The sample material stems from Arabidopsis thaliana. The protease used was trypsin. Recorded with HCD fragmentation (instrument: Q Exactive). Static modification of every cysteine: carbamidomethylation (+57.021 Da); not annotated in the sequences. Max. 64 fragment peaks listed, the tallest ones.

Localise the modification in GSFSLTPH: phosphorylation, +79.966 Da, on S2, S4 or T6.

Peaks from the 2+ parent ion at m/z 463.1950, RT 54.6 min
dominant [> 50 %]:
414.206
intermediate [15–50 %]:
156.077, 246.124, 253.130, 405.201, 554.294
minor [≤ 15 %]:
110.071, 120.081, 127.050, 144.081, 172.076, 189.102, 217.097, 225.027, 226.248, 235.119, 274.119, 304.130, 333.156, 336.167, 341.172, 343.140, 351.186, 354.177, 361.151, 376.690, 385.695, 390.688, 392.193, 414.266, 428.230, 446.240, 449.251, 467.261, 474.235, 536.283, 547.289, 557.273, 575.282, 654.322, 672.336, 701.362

The site that agrees with b_2+ at 225.027, y_5+ at 554.294 and y_6+ at 701.362 is S2 and not S4. When tested against y_3+ at 354.177, y_4+ at 467.261 and y_5+ at 554.294, the placement at S2 holds and the placement at T6 does not. Site assignment: S2 (GS[Phospho]FSLTPH).

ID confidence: very strong
Peaks accounted for:
* 156.077 = y_1+
* 253.130 = y_2+
* 354.177 = y_3+
* 467.261 = y_4+
* 554.294 = y_5+
* 701.362 = y_6+
* 351.186 = y_6++
* 225.027 = b_2+
* 235.119 = y_2-H2O+
* 336.167 = y_3-H2O+
* 449.251 = y_4-H2O+
* 536.283 = y_5-H2O+
* 385.695 = y_7-H3PO4++
* 127.050 = b_2-H3PO4+
* 274.119 = b_3-H3PO4+
* 361.151 = b_4-H3PO4+
* 474.235 = b_5-H3PO4+
* 575.282 = b_6-H3PO4+
* 672.336 = b_7-H3PO4+
* 414.206 = precursor-H3PO4++
* 110.071 = immonium H
* 120.081 = immonium F